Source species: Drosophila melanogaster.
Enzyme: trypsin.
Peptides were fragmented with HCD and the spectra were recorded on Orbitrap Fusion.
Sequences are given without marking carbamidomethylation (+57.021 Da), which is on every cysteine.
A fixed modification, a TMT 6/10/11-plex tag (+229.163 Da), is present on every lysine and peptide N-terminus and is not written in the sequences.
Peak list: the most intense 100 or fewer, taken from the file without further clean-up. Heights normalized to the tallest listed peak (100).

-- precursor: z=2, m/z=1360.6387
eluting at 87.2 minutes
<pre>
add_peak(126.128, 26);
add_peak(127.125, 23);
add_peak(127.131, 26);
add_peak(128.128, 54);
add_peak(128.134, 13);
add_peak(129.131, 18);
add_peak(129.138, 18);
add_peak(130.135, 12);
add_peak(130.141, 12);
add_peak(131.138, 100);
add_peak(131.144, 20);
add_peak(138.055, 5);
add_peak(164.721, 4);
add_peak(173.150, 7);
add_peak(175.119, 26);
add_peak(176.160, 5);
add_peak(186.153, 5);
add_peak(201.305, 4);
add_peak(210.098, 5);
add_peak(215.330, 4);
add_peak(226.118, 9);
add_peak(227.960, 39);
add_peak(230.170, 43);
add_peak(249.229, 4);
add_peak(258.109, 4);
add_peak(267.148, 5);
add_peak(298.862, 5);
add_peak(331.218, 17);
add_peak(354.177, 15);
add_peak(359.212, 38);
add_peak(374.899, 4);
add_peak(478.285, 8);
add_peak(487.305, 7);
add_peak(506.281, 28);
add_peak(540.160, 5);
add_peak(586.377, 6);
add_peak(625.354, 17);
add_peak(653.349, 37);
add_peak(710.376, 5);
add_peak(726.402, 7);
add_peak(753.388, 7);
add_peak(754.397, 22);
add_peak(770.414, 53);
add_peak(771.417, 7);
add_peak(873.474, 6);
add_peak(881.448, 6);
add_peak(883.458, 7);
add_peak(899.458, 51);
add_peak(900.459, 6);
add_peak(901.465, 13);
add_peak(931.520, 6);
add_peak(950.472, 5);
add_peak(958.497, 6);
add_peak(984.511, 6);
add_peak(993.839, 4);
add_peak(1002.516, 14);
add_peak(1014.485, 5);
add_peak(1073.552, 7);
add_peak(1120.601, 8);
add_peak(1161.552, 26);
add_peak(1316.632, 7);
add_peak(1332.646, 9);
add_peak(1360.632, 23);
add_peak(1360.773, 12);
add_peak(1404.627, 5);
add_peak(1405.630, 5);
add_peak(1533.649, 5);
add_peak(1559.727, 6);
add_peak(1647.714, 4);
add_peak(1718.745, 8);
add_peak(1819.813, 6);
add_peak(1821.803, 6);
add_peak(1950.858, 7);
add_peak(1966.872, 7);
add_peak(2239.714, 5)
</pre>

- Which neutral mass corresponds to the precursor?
  Subtract 1.00728 from the m/z and multiply the result by 2: 2719.263 Da.

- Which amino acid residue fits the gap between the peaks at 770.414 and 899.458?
  A difference of 129.044 is observed; it matches glutamate (E), residue mass 129.043.

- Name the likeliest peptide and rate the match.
  EFFTFTANEQDFDEPQQLER
Estimated probability: 99%
Lower-ranked matches: none close

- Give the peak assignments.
  tag reporter (126.128) | tag reporter (127.125) | tag reporter (127.131) | tag reporter (128.128) | tag reporter (128.134) | tag reporter (129.131) | tag reporter (129.138) | tag reporter (130.135) | tag reporter (130.141) | tag reporter (131.138) | tag reporter (131.144) | y1 (175.119) | int(PQ) (226.118) | whole tag (230.170) | int(EQ) (258.109) | a1 (331.218) | int(PQQ) (354.177) | b1 (359.212) | a2 (478.285) | b2 (506.281) | a3 (625.354) | b3 (653.349) | a4 (726.402) | y6-NH3 (753.388) | b4 (754.397) | y6 (770.414) | y6 13C (771.417) | a5 (873.474) | y7-H2O (881.448) | b5-H2O (883.458) | y7 (899.458) | y7 13C (900.459) | b5 (901.465) | b6-H2O (984.511) | b6 (1002.516) | y8 (1014.485) | b7 (1073.552) | y9 (1161.552) | b9 (1316.632) | parent++ (1360.632) | y11 (1404.627) | y11 13C (1405.630) | b11 (1559.727) | y13 (1647.714) | y14 (1718.745) | y15 (1819.813) | b13 (1821.803) | b14 (1950.858) | y16 (1966.872)

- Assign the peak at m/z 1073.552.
  m/z 1073.552 is due to b7, that is, the first 7 residues (EFFTFTA), charge 1+.